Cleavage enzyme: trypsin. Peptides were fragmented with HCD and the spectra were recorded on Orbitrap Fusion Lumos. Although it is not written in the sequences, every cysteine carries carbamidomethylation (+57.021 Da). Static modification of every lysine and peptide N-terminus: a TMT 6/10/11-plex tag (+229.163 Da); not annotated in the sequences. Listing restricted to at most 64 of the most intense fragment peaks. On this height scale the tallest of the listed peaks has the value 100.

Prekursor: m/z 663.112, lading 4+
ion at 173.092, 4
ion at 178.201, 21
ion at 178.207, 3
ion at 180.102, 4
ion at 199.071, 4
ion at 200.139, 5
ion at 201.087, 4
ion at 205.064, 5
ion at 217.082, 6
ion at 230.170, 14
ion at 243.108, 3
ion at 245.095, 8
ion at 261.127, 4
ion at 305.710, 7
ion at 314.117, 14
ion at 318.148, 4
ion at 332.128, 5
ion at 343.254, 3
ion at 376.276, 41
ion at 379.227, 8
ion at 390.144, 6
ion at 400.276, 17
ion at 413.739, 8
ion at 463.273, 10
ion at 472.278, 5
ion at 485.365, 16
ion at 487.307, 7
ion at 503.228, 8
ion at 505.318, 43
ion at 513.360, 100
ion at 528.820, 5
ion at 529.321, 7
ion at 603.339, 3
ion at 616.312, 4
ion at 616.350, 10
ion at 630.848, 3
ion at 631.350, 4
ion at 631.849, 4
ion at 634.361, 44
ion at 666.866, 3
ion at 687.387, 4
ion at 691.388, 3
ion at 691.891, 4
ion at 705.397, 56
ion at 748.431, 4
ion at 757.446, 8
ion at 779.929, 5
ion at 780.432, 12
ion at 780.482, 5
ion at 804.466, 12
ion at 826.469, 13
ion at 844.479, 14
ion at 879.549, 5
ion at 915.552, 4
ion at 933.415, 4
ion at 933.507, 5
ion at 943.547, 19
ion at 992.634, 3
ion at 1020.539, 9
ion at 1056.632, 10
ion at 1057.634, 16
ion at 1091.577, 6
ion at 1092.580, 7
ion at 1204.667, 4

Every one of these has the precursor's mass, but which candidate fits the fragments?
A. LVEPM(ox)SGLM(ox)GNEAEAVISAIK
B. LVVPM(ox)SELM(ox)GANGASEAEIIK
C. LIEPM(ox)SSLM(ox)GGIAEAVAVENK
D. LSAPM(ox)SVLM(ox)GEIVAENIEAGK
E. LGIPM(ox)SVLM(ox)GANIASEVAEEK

Chosen: E (LGIPM(ox)SVLM(ox)GANIASEVAEEK). Series b and y, matched ions: 3 for A, 3 for B, 2 for C, 2 for D and 16 for E.

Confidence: 99%
Ion assignments: int. AE-CO 173.092, int. SE-H2O 199.071, int. AE 201.087, int. M(ox)G 205.064, int. SE 217.082, whole tag 230.170, int. GAN 243.108, int. PM(ox) 245.095, int. LM(ox) 261.127, int. PM(ox)S-H2O 314.117, int. LM(ox)G 318.148, int. PM(ox)S 332.128, b(1) 343.254, y(1) 376.276, int. M(ox)GAN 390.144, b(2) 400.276, a(3) 485.365, y(2)-H2O 487.307, y(2) 505.318, b(3) 513.360, y(3)-H2O 616.350, y(3) 634.361, y(4)-H2O 687.387, y(4) 705.397, b(5) 757.446, b(6)-CH4SO 780.482, y(5) 804.466, b(6)-H2O 826.469, b(6) 844.479, b(7)-CH4SO 879.549, a(7) 915.552, y(6) 933.507, b(7) 943.547, b(8)-CH4SO 992.634, y(7) 1020.539, b(8) 1056.632, y(8) 1091.577, y(8) 13C 1092.580, y(9) 1204.667